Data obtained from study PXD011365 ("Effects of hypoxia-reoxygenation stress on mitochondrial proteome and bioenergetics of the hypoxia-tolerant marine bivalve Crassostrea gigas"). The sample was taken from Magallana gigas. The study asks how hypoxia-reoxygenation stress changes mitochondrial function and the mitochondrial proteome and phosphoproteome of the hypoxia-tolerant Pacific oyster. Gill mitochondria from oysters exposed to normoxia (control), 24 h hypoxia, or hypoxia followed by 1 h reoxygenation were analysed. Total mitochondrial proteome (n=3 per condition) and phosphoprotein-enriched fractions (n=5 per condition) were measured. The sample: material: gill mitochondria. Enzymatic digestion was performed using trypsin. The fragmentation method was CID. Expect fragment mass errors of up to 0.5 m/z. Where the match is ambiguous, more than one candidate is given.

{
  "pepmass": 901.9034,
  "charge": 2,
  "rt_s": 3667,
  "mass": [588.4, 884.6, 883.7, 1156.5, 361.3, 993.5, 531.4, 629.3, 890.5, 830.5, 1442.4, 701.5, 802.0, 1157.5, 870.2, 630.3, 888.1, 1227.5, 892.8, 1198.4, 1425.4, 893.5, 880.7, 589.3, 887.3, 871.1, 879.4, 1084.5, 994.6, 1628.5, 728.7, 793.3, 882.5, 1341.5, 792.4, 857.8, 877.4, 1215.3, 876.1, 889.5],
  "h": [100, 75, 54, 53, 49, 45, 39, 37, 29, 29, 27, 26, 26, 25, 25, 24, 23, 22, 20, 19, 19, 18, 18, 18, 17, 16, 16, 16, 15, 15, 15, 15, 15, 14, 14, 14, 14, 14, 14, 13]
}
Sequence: EAFNNAYM[+31.9898]ELGGLGER
ID confidence: highly likely, 90%
PTMs: dioxidation on M8
Formula: C76H115N21O28S
Error: -1.0 ppm
Cleavages seen: 11 of 15
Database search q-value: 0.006
Measured neutral mass: 1801.792 Da
Stretches of unproven order: E1-A2, G12-L13, G14-R16
Peak assignments: y3 (361.3), y5 (531.4), y6 (588.4), y6 isotope (589.3), b6-H2O (629.3), y7 (701.5), y13++ (728.7), b7-H2O (792.4), b7-NH3 (793.3), y14++ (802.0), y8 (830.5), p-H2O++ (892.8), y9 (993.5), y9 isotope (994.6), b9-H2O (1084.5), y10 (1156.5), y10 isotope (1157.5), y11 (1227.5), y12 (1341.5)